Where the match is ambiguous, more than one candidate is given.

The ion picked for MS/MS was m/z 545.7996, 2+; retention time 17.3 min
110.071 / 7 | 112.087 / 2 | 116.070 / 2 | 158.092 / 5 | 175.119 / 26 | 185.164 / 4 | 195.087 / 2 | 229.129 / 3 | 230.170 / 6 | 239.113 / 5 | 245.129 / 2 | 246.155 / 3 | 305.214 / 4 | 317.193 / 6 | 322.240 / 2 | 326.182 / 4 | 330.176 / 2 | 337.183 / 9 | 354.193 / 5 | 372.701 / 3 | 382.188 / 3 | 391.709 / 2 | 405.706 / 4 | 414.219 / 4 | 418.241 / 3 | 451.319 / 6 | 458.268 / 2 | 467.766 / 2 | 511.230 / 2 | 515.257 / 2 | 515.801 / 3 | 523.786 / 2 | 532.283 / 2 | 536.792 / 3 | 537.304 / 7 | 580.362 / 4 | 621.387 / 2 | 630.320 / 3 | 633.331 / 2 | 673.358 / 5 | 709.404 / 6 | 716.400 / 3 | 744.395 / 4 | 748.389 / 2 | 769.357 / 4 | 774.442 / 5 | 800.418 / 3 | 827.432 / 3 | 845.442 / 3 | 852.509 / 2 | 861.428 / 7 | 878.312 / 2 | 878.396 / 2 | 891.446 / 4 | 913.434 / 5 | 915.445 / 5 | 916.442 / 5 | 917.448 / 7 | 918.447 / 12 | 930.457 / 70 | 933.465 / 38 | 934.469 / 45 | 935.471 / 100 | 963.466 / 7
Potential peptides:
1. (tmtpro)-H(ox)TNATAR: 0.90
Elemental formula: C38[13C]7H76N14[15N]2O15
Monoisotopic mass: 1089.5852 Da
Matched intensity: 18%
Cleavages seen: 6 of 6
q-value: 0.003
Taxon: Mus musculus
Neutral mass: 1089.585 Da
Order not fixed by the main ion series: none
Ions assigned:
  110.07 immonium H
  112.09 immonium R-NH3
  158.09 y1-NH3
  175.12 y1
  229.13 y2-NH3
  246.16 y2
  305.21 tag ion
  330.18 y3-NH3
  372.70 b4++
  414.22 b5-H2O++
  418.24 y4
  458.27 b1
  515.26 y5-NH3
  532.28 y5
  536.79 prec-H2O++
  633.33 y6
  673.36 b3
  716.40 a4
  744.40 b4
  827.43 b5-H2O
  845.44 b5

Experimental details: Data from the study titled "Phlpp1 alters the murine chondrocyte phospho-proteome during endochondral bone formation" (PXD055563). The sample under study is from Mus musculus. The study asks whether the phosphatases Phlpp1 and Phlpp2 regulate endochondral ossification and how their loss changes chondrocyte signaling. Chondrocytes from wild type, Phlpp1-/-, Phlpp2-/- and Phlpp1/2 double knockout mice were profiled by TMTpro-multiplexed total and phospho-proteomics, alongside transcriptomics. Proteolytic enzyme: trypsin. Run on Orbitrap Fusion Lumos.